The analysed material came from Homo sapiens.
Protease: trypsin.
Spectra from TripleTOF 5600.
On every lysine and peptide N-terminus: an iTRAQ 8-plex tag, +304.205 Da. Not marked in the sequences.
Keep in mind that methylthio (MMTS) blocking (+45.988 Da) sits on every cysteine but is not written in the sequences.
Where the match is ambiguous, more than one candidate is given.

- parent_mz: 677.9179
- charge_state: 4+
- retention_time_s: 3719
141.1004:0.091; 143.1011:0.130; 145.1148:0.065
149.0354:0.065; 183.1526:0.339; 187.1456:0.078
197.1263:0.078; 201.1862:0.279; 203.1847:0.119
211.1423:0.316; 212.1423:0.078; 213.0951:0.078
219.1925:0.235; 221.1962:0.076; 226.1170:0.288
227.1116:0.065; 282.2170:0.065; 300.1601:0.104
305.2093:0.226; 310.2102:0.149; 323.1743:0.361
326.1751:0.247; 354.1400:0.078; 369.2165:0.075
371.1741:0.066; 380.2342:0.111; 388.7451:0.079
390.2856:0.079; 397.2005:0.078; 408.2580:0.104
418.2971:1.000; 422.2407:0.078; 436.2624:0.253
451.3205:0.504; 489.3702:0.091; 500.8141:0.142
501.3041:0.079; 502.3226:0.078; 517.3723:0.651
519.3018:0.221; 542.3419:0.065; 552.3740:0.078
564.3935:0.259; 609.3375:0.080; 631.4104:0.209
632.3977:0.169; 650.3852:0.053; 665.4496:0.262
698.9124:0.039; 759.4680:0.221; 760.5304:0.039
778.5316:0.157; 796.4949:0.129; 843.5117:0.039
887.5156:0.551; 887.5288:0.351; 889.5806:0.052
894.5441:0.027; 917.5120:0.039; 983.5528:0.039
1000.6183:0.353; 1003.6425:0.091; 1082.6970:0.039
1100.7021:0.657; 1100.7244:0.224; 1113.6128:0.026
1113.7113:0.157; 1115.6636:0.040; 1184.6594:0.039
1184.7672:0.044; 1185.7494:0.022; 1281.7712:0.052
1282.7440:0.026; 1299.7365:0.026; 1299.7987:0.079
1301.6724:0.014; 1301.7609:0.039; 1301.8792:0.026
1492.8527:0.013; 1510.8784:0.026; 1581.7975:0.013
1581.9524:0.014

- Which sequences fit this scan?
  1) LVNQQLLADPLVPPQLTIK [0.99]

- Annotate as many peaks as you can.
  211.1423 int(PL)
226.1170 int(PQ)
323.1743 int(PPQ)
418.2971 b1
422.2407 int(VPPQ)
451.3205 y1
489.3702 a2
502.3226 y6²⁺
517.3723 b2
542.3419 y7-NH3²⁺
564.3935 y2
631.4104 b3
650.3852 int(PPQLTI)
665.4496 y3
759.4680 b4
760.5304 y4-H2O
778.5316 y4
887.5288 b5
889.5806 y5-NH3
1000.6183 b6
1003.6425 y6
1082.6970 y7-H2O
1100.7021 y7
1113.7113 b7
1281.7712 b9-H2O
1282.7440 b9-NH3
1299.7365 b9
1492.8527 b11-NH3

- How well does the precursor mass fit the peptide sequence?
  Taking 677.9188 as the calculated m/z, the error equals -1.3 ppm.

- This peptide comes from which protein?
  NADH-ubiquinone oxidoreductase 75 kDa subunit, mitochondrial (NDUFS1, P28331), residues 674 to 692.